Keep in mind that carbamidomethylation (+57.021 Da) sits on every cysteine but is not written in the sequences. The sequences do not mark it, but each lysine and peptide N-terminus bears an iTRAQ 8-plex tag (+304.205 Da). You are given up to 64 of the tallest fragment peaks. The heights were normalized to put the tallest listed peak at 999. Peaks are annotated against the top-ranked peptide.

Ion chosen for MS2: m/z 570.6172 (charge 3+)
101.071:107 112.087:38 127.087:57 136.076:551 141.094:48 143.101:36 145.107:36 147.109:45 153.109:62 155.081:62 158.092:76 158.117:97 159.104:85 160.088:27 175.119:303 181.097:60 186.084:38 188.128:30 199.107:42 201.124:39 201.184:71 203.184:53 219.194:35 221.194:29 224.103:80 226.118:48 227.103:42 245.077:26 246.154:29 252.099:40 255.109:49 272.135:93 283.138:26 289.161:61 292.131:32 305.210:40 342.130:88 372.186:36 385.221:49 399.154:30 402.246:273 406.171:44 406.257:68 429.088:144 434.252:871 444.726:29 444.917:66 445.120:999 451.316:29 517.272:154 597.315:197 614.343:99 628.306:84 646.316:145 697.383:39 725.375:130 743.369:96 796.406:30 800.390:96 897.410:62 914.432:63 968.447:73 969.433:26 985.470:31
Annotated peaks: 175.119 [y(1)] | 289.161 [y(2)] | 402.246 [y(3)] | 517.272 [y(4)] | 646.316 [y(5)] | 743.369 [y(6)] | 372.186 [y(6)^2] | 800.390 [y(7)] | 914.432 [y(8)] | 985.470 [y(9)] | 434.252 [b(1)] | 597.315 [b(2)] | 725.375 [b(3)] | 796.406 [b(4)] | 158.092 [y(1)-NH3] | 272.135 [y(2)-NH3] | 385.221 [y(3)-NH3] | 628.306 [y(5)-H2O] | 897.410 [y(8)-NH3] | 968.447 [y(9)-NH3] | 406.257 [a(1)] | 697.383 [a(3)] | 127.087 [int(GP-CO)] | 155.081 [int(GP)] | 186.084 [int(AN)] | 199.107 [int(PE-CO)] | 227.103 [int(PE)] | 245.077 [int(ED)] | 292.131 [int(YQ)] | 342.130 [int(PED)] | 399.154 [int(GPED)] | 101.071 [imm Q] | 112.087 [imm R-NH3] | 136.076 [imm Y] | 305.210 [cleaved tag]
Best candidate: EYQANGPEDLNR (high, 99%)
Modifications: only the fixed ones | Calculated mass: 1708.8323 Da | Precursor error: -1.5 ppm | Matched intensity: 63% | Cleavages seen: 11 of 11 | Neutral mass: 1708.830 Da | Stretches of unproven order: none

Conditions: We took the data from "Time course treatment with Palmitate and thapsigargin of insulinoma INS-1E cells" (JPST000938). The analysed material came from Rattus rattus. The digestion used trypsin. Acquired on LTQ Orbitrap Velos with HCD.